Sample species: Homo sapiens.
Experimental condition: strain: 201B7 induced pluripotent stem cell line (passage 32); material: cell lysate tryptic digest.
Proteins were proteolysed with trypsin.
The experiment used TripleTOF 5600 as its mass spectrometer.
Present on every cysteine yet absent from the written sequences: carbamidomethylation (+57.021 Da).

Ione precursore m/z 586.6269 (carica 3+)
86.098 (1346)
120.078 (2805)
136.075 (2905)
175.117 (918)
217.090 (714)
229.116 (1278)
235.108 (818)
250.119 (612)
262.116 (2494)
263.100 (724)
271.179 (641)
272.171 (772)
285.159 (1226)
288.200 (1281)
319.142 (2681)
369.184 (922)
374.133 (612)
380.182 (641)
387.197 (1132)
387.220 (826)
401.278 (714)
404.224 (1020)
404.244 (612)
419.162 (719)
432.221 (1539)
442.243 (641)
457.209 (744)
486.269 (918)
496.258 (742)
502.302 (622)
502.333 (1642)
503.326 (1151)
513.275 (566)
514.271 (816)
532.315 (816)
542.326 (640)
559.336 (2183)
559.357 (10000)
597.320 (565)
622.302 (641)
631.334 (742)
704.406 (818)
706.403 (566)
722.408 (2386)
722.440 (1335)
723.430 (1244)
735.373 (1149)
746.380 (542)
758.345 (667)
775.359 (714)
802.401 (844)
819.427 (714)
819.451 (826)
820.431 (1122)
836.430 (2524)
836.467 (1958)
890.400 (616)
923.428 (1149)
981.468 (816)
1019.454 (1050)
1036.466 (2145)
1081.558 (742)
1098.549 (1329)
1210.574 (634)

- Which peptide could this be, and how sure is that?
  FNGIVEDFNYGTLLR
Estimated probability: 99%
Alternative assignments: none found

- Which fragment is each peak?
  86.10 (immonium L/I), 120.08 (immonium F), 136.08 (immonium Y), 175.12 (y1), 229.12 (internal-VE), 235.11 (internal-DF-CO), 262.12 (b2), 263.10 (internal-DF), 271.18 (y2-NH3), 288.20 (y2), 319.14 (b3), 401.28 (y3), 404.22 (a4), 432.22 (b4), 502.33 (y4), 513.28 (b5-H2O), 514.27 (b5-NH3), 542.33 (y5-NH3), 559.36 (y5), 704.41 (y6-H2O), 722.41 (y6), 758.35 (b7-NH3), 775.36 (b7), 819.43 (y7-NH3), 836.47 (y7), 1019.45 (b9-NH3), 1036.47 (b9), 1098.55 (y9), 1210.57 (y10-NH3)

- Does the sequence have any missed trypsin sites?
  Count: 0.

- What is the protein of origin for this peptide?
  Protein PBDC1 (PBDC1, Q9BVG4), residues 108 to 122.